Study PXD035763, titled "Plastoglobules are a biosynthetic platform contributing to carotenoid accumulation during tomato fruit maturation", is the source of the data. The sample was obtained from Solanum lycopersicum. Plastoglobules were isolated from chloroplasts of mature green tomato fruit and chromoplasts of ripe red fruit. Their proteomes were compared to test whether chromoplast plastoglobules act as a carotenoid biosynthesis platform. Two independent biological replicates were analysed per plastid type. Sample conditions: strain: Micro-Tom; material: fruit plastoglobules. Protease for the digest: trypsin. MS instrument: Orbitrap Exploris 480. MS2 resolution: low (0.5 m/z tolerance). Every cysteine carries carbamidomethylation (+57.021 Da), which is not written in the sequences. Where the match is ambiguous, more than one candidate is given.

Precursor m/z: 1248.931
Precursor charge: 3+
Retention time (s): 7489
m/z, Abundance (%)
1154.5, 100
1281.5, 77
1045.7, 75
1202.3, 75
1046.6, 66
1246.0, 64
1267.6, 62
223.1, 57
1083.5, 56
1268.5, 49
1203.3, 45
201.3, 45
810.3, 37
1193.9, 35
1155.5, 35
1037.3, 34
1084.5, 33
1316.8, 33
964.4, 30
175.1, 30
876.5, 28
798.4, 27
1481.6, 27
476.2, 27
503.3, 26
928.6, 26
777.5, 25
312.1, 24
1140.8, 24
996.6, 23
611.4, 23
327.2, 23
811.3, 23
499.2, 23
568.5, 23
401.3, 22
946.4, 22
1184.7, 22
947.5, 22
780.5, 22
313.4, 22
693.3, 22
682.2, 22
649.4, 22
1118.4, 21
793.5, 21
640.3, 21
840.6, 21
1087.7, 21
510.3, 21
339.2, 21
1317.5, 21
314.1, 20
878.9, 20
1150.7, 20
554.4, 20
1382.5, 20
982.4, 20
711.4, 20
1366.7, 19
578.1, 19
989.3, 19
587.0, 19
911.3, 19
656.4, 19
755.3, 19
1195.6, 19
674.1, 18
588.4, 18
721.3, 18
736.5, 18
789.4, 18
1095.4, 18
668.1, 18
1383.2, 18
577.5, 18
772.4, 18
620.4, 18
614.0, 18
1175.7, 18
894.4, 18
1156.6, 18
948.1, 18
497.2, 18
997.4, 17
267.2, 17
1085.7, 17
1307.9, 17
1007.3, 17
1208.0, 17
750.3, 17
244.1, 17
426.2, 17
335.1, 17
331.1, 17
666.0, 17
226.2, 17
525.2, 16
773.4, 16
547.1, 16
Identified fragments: 312.1 = y2 +HR, 426.2 = y3 +N, 554.4 = y4 +Q, 682.2 = y5 +Q, 810.3 = y6 +Q, 996.6 = y7 +W, 1083.5 = y8 +S, 1154.5 = y9 +A, 1267.6 = y10 +I, 1366.7 = y11 +V, 1045.7 = y18^2, 1202.3 = y21^2 +PTD, 1246.0 = y22^2 +S, 1281.5 = y23^2 +A, 1316.8 = y24^2 +A, 1382.5 = y25^2 +M, 798.4 = b8, 911.3 = b9 +L, 982.4 = b10 +A, 244.1 = b3-18, 331.1 = b4-18, 964.4 = b10-18, 1095.4 = b11-18, 175.1 = y1 or b2, 811.3 = y6+i, 997.4 = y7+i, 1084.5 = y8+i, 1155.5 = y9+i, 1268.5 = y10+i
Sequence: SSSSSTTCLAMAASPTDPVNSVLNVIASWQQQNHR 0.99
PTMs: only the fixed ones
Molecular formula: C155H250N48O56S2
Explained intensity: 40%
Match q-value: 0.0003
Measured neutral mass: 3743.771 Da
Residues the ladder does not order: S1-C8, P15-D17, P18-N24, H34-R35